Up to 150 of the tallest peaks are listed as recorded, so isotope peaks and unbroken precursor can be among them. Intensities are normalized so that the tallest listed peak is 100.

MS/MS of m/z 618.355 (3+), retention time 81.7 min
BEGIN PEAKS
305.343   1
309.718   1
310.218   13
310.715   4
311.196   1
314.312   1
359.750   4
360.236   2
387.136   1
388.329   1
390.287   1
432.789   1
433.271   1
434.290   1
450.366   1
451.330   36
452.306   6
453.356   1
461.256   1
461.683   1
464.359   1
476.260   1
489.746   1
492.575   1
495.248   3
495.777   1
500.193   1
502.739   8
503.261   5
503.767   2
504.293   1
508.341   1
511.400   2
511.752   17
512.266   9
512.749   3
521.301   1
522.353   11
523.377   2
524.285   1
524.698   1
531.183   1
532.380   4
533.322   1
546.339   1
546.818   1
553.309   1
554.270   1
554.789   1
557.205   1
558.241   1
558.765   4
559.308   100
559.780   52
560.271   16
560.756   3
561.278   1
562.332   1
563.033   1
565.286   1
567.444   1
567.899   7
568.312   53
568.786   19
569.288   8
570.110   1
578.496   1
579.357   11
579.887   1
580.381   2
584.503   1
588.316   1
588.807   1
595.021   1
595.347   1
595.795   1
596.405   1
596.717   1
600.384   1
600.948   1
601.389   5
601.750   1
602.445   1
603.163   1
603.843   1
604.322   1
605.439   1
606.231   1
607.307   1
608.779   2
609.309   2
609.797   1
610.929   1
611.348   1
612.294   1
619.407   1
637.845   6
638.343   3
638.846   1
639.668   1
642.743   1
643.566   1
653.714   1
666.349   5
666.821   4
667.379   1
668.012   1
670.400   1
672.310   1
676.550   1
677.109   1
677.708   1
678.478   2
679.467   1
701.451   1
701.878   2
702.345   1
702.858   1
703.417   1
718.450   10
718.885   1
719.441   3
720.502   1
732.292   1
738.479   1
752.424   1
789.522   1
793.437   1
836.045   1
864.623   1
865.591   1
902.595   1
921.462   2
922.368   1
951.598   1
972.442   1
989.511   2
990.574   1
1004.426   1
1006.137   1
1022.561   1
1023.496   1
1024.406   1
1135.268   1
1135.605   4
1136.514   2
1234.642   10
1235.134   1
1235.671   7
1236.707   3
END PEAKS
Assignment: (tmtpro)-EMPMQTLVPAK(tmtpro)
P(correct): 99%
Alternative assignments: none found
Formula: C70[13C]14H143N15[15N]4O22S2
Monoisotopic mass: 1852.0448 Da
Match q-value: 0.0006
Measured neutral mass: 1852.043 Da
Residues the ladder does not order: E1-M2, P3-Q5, T6-L7
Ions assigned:
y1	451.330
y2	522.353
y3++	310.218
y4	718.450
y4++	359.750
b2	565.286
b5	921.462
b7	1135.605
b8	1234.642
y1-NH3	434.290
y4-NH3	701.451
y10-NH3++	701.878
y3++ iso1	310.715
y4 iso1	719.441

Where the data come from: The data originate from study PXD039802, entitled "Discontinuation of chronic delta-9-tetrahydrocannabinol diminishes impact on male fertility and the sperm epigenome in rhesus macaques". The sample derives from Macaca mulatta. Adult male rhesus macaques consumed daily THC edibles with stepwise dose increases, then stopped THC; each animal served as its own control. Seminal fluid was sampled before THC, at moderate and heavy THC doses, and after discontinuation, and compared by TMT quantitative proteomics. Protein cleavage by trypsin. MS/MS acquired on Orbitrap Fusion.